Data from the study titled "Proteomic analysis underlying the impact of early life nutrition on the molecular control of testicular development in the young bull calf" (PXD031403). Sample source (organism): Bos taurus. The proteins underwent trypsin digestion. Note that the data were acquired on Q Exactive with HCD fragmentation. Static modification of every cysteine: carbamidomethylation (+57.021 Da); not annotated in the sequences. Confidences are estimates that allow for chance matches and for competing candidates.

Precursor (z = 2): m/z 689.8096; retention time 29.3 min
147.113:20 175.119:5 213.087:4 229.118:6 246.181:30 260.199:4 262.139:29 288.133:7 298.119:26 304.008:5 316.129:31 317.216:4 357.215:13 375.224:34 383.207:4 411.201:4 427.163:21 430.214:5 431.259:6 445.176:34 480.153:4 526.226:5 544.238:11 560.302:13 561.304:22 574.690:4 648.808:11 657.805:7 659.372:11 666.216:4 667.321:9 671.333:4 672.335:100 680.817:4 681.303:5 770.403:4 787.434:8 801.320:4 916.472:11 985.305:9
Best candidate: EGEM(ox)EQVENGLK, 99%
Modifications: oxidation on M4; Chemical formula: C55H91N15O24S; Precursor mass error: -2.6 ppm; Intensity explained: 17%; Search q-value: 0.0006; From protein: Plasma serine protease inhibitor (SERPINA5, Q9N2I2); Measured neutral mass: 1377.605 Da
Peaks accounted for:
147.113	y1
560.302	y5
659.372	y6
916.472	y8
787.434	y7
431.259	y4
681.303	precursor-NH3^2
770.403	y7-NH3
260.199	y2
680.817	precursor-H2O^2
801.320	b7-H2O
317.216	y3